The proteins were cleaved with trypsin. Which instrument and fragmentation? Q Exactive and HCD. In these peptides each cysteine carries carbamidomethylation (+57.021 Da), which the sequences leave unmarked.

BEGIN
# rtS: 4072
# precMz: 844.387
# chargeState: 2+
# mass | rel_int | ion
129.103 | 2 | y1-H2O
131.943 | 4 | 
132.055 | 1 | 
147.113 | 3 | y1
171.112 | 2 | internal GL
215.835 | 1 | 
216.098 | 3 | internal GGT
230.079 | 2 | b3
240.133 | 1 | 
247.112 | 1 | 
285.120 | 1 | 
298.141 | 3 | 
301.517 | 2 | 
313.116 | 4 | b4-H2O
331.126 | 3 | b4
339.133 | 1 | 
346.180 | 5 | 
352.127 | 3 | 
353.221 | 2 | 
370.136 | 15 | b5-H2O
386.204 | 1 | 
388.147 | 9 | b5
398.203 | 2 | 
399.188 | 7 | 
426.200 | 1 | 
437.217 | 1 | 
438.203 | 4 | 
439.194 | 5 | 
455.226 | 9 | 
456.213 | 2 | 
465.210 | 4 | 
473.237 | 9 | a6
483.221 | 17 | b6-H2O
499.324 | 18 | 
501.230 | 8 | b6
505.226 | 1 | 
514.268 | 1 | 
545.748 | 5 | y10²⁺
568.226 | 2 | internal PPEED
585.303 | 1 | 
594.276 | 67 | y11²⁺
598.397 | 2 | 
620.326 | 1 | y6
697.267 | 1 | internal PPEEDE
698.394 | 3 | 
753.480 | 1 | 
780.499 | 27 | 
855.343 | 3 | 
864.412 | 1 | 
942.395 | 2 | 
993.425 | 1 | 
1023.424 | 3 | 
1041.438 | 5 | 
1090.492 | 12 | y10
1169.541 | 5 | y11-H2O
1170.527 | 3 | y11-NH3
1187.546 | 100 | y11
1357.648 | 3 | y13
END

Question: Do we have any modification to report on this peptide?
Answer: No.

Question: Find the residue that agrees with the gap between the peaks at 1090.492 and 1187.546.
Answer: It works out to 97.054, which fits proline (P) (residue mass 97.053).

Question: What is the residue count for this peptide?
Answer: 17 residues in total.

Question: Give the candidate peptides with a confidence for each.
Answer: DGGTGLPPEEDESASVK [confident, 99%]